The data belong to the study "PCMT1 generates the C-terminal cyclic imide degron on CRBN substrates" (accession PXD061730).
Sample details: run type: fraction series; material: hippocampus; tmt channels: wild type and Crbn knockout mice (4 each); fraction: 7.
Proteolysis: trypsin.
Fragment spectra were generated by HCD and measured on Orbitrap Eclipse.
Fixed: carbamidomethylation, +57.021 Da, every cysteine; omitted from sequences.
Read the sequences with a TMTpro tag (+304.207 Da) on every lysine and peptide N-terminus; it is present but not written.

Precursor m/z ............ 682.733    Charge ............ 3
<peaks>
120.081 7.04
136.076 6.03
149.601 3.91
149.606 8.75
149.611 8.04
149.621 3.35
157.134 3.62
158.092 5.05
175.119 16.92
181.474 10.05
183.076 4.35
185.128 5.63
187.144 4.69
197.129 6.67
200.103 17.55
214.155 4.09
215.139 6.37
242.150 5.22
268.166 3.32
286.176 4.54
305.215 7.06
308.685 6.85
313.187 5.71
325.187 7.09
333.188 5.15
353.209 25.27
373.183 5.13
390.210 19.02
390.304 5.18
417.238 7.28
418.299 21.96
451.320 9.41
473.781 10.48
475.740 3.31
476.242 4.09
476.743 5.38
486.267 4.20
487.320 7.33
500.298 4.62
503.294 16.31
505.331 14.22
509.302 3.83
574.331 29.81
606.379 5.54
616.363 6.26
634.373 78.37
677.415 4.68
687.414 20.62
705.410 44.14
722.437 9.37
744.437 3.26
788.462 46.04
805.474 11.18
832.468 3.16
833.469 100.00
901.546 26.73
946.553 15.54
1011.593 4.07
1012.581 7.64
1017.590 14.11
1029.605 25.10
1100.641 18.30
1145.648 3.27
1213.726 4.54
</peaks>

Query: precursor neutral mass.
The m/z less the proton mass (1.00728), all multiplied by 3, is 2045.177 Da.

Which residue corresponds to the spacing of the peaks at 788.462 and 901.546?
They sit 113.084 apart, and that matches leucine or isoleucine (L/I) (residue mass 113.084).

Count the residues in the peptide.
17 amino acid residues.

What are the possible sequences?
LSEAQLAQLTLALGSAR
Posterior probability: 99%
Alternatives: none

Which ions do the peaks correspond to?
[(157.134, "int(LA-CO)"), (158.092, "y1-NH3"), (175.119, "y1"), (185.128, "int(LA)"), (187.144, "int(LT-CO)"), (197.129, "int(LT-H2O)"), (200.103, "int(AQ)"), (214.155, "int(QL-CO)"), (215.139, "int(LT)"), (242.150, "int(QL)"), (268.166, "int(TLA-H2O)"), (286.176, "int(TLA)"), (305.215, "tag ion"), (313.187, "int(AQL)"), (333.188, "y3"), (373.183, "y4-NH3"), (390.210, "y4"), (390.304, "a1"), (418.299, "b1"), (486.267, "y5-NH3"), (487.320, "b2-H2O"), (503.294, "y5"), (505.331, "b2"), (574.331, "y6"), (606.379, "a3"), (616.363, "b3-H2O"), (634.373, "b3"), (677.415, "a4"), (687.414, "y7"), (705.410, "b4"), (788.462, "y8"), (805.474, "a5"), (833.469, "b5"), (901.546, "y9"), (946.553, "b6"), (1011.593, "y10-H2O"), (1012.581, "y10-NH3"), (1017.590, "b7"), (1029.605, "y10"), (1100.641, "y11"), (1145.648, "b8"), (1213.726, "y12")]

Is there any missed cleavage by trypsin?
None were missed.

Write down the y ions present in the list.
y1, y3, y4, y5, y6, y7, y8, y9, y10, y11 and y12.

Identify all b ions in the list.
b1, b2, b3, b4, b5, b6, b7 and b8.